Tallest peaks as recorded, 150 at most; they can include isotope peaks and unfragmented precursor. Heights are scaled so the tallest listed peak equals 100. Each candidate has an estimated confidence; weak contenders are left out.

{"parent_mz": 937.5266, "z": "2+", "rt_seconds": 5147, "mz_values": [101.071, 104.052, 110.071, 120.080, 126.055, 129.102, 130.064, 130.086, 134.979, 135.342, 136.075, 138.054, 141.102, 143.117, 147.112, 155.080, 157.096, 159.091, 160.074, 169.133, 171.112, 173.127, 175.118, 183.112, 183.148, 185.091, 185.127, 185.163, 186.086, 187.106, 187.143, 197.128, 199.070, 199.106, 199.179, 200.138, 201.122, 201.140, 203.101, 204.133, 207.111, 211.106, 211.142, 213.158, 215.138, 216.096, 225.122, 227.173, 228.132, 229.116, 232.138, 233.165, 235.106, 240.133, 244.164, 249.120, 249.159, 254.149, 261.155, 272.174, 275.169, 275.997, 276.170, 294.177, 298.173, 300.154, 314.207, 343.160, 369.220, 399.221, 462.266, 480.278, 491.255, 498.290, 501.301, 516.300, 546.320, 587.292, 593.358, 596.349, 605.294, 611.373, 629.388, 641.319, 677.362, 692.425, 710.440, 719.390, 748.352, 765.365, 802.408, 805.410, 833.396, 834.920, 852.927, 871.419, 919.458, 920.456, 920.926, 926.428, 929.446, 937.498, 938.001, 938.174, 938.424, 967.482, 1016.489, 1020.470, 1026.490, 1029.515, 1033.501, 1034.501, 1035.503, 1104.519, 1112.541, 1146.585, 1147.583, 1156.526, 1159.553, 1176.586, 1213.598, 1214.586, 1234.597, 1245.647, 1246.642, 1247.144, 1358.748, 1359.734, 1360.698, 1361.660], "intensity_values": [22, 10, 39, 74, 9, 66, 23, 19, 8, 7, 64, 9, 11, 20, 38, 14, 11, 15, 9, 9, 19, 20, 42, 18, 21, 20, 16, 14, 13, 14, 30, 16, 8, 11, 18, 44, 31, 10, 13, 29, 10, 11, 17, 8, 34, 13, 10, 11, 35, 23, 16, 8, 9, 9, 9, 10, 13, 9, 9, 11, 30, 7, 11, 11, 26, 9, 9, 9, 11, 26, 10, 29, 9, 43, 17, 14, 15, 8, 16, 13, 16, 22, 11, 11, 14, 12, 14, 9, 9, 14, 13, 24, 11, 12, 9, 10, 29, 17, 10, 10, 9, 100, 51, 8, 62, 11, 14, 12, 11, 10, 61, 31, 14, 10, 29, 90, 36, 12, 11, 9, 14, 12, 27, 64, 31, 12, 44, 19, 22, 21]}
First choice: TTITVLVLNNGAMSALAGK
P(correct): 0.99
PTMs: none
Calculated mass: 1873.0343 Da
Mass error: +2.3 ppm
Matched intensity: 34%
Cleavages seen: 12 of 18
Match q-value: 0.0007
Precursor neutral mass: 1873.039 Da
Assignments: 147.112 is y1 | 204.133 is y2 | 275.169 is y3 | 546.320 is y6 | 677.362 is y7 | 805.410 is y9 | 919.458 is y10 | 1033.501 is y11 | 1146.585 is y12 | 1245.647 is y13 | 1358.748 is y14 | 203.101 is b2 | 516.300 is b5 | 629.388 is b6 | 129.102 is y1-H2O | 130.086 is y1-NH3 | 187.106 is y2-NH3 | 185.091 is b2-H2O | 298.173 is b3-H2O | 399.221 is b4-H2O | 498.290 is b5-H2O | 611.373 is b6-H2O | 710.440 is b7-H2O | 314.207 is int(ITV) | 104.052 is Imm-M | 276.170 is y3 isotope | 920.456 is y10 isotope | 1034.501 is y11 isotope | 1035.503 is y11 2nd isotope | 1147.583 is y12 isotope | 1246.642 is y13 isotope

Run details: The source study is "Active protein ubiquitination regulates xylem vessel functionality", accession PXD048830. The sample derives from Arabidopsis thaliana. Digestion of the proteins employed trypsin. The measurements used Q Exactive Plus as the mass spectrometer and HCD for fragmentation.